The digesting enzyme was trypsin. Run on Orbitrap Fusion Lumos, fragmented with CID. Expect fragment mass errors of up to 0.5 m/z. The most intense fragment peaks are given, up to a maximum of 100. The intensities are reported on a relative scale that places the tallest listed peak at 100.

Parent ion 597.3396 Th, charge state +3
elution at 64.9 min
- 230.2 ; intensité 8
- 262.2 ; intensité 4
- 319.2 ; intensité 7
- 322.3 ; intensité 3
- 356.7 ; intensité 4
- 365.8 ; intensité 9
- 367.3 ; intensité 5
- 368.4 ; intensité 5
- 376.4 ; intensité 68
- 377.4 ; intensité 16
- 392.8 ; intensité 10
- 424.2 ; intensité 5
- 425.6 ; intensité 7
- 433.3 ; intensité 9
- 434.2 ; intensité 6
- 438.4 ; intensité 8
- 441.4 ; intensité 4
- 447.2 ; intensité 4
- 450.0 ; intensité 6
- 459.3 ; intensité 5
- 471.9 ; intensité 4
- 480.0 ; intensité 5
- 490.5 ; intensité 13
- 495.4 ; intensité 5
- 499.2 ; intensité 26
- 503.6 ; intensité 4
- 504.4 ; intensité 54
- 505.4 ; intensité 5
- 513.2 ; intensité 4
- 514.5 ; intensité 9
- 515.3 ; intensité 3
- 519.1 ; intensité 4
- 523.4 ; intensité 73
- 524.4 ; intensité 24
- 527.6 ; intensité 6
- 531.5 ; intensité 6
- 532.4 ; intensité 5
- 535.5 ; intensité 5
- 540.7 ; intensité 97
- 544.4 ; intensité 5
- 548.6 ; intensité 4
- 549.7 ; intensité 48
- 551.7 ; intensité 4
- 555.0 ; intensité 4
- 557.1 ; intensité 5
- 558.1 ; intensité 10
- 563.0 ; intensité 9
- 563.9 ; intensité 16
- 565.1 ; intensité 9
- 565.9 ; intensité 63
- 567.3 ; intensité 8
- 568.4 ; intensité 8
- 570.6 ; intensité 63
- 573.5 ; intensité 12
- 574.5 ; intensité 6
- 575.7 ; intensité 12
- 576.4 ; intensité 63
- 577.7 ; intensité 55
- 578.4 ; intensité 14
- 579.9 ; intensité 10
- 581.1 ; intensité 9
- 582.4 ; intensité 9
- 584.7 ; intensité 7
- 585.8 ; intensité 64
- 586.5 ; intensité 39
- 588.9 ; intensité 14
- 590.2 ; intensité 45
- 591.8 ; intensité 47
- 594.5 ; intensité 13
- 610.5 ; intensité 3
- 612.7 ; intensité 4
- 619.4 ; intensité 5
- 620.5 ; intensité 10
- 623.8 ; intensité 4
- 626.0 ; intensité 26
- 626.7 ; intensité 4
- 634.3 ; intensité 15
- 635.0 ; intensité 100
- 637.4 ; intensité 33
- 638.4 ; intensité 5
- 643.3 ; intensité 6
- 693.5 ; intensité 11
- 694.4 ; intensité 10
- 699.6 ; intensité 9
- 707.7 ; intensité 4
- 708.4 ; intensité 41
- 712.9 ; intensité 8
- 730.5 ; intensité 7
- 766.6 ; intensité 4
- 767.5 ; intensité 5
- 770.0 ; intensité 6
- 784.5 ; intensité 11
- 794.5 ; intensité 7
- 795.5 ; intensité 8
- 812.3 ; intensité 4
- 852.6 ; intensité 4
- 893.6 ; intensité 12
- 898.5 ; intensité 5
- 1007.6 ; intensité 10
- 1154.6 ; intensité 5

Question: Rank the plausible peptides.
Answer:
- [+229.1629]-HPLTGGGM[+15.9949]TVAFK[+229.1629], 0.99

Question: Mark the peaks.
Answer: 523.4 -> y2; 376.4 -> y1; 576.4 -> y3-H2O; 549.7 -> b9++; 499.2 -> b8++; 524.4 -> y2 isotope; 377.4 -> y1 isotope; 634.3 -> b11++; 594.5 -> y3; 693.5 -> y4; 794.5 -> y5; 557.1 -> y9++; 367.3 -> b1

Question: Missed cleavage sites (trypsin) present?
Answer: No.

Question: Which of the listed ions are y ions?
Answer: y1, y2, y3, y4, y5 and y9.